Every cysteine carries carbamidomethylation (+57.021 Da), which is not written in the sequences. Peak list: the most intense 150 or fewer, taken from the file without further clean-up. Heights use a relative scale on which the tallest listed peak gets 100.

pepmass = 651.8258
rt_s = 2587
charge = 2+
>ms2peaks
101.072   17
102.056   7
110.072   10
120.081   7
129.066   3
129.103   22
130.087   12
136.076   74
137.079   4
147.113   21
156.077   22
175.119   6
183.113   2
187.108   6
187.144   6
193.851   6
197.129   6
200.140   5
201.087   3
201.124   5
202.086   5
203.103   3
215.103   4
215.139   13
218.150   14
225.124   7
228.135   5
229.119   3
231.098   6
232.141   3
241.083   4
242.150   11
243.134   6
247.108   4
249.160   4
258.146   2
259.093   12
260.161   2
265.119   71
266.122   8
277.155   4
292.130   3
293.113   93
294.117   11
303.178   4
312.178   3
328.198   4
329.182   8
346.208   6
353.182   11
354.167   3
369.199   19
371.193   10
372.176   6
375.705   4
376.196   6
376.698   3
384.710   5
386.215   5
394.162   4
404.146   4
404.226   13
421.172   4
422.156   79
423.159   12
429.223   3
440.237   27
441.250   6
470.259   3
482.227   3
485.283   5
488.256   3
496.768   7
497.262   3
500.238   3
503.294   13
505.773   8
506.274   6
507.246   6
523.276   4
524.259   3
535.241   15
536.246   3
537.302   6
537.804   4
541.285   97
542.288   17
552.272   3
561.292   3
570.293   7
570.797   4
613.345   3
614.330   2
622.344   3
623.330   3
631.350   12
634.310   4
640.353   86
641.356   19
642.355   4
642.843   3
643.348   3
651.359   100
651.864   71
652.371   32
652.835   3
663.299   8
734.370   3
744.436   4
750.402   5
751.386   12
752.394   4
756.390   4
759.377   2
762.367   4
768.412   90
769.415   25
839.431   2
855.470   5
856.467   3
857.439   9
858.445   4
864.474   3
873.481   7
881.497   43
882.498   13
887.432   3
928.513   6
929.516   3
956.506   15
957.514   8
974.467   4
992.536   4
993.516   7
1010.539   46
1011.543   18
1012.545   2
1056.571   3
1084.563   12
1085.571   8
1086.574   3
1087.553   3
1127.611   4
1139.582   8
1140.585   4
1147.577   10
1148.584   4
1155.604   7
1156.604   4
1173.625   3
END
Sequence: YEELQVTAGRH (99%)
Formula: C56H87N17O19 | Monoisotopic mass: 1301.6364 Da | Precursor error: +0.5 ppm | Matched intensity: 68% | Neutral mass: 1301.637 Da | Stretches of unproven order: none
Peak annotations: 101.072: imm Q; 102.056: imm E; 110.072: imm H; 129.066: int AG; 136.076: imm Y; 137.079: imm Y 13C; 156.077: y1; 183.113: int VT-H2O; 200.140: int QV-CO; 201.124: int VT; 215.139: int EL-CO; 225.124: int EL-H2O; 228.135: int QV; 231.098: int EE-CO; 241.083: int EE-H2O; 242.150: int LQ; 243.134: int EL; 259.093: int EE; 265.119: a2; 266.122: a2 13C; 293.113: b2; 294.117: b2 13C; 312.178: y2; 329.182: int QVT; 353.182: int ELQ-H2O; 354.167: int EEL-H2O; 369.199: y3; 371.193: int ELQ; 372.176: int EEL; 375.705: y7-H2O^2; 376.196: y7-NH3^2; 376.698: y7-NH3^2 13C; 384.710: y7^2; 386.215: int TAGR; 394.162: a3; 404.146: b3-H2O; 422.156: b3; 423.159: b3 13C; 440.237: y4; 441.250: y8^2; 470.259: int ELQV; 496.768: y9-H2O^2; 497.262: y9-NH3^2; 500.238: int EELQ; 505.773: y9^2; 506.274: y9^2 13C; 507.246: a4; 523.276: y5-H2O; 524.259: y5-NH3; 535.241: b4; 536.246: b4 13C; 541.285: y5; 542.288: y5 13C; 561.292: y10-H2O^2; 570.293: y10^2; 570.797: y10^2 13C; 622.344: y6-H2O; 623.330: y6-NH3; 640.353: y6; 641.356: y6 13C; 642.355: y6 13C2; 663.299: b5; 734.370: a6; 750.402: y7-H2O; 751.386: y7-NH3; 752.394: y7-NH3 13C; 762.367: b6; 768.412: y7; 769.415: y7 13C; 864.474: y8-NH3; 881.497: y8; 882.498: y8 13C; 992.536: y9-H2O; 993.516: y9-NH3; 1010.539: y9; 1011.543: y9 13C; 1012.545: y9 13C2; 1139.582: y10; 1140.585: y10 13C; 1147.577: b10; 1148.584: b10 13C

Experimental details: The sample material stems from Homo sapiens. Sample details: material: saliva; clinical group: healthy; fraction: 6. For these spectra the fragmentation method was HCD.